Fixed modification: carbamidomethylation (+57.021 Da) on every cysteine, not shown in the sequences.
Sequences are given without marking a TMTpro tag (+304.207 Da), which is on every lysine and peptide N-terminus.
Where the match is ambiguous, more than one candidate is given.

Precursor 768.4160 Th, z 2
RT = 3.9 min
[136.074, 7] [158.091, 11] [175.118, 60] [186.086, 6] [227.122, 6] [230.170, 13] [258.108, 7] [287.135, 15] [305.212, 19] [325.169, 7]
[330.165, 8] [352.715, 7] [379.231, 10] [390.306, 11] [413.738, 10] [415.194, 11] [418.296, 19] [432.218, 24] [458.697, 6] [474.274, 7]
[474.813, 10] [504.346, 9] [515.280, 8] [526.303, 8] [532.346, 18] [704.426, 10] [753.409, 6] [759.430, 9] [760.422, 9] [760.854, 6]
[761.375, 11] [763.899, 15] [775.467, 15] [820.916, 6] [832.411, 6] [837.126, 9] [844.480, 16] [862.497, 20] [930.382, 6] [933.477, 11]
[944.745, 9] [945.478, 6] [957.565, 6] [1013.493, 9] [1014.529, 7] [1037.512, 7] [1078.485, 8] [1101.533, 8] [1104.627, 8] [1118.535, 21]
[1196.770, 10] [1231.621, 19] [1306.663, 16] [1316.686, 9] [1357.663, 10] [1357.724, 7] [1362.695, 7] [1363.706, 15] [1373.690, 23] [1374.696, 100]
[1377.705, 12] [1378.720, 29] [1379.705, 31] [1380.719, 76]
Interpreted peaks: 158.09 (y1-NH3+) | 175.12 (y1+) | 287.14 (y2-NH3+) | 305.21 (cleaved tag) | 330.17 (int. SLE) | 390.31 (a1+) | 415.19 (y3-NH3+) | 418.30 (b1+) | 432.22 (y3+) | 504.35 (a2+) | 532.35 (b2+) | 704.43 (b4+) | 759.43 (parent-H2O++) | 761.38 (y6+) | 775.47 (b5+) | 832.41 (y7+) | 844.48 (b6-H2O+) | 862.50 (b6+) | 933.48 (y8+) | 957.57 (b7-H2O+) | 1101.53 (y10-NH3+) | 1104.63 (b8+) | 1118.54 (y10+)
Best match: LNATASLEQER
Match probability: 99%
Mass error: -6.6 ppm
Intensity explained: 37%
Bond coverage: 8 of 10
Source protein: Wolframin (WFS1, O76024)
Position in protein: 27-37
Measured neutral mass: 1534.817 Da

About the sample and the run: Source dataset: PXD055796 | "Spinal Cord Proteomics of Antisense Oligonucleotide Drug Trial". Organism: Homo sapiens. Proteins were subjected to digestion with trypsin. The measurements used Orbitrap Astral as the mass spectrometer and HCD for fragmentation.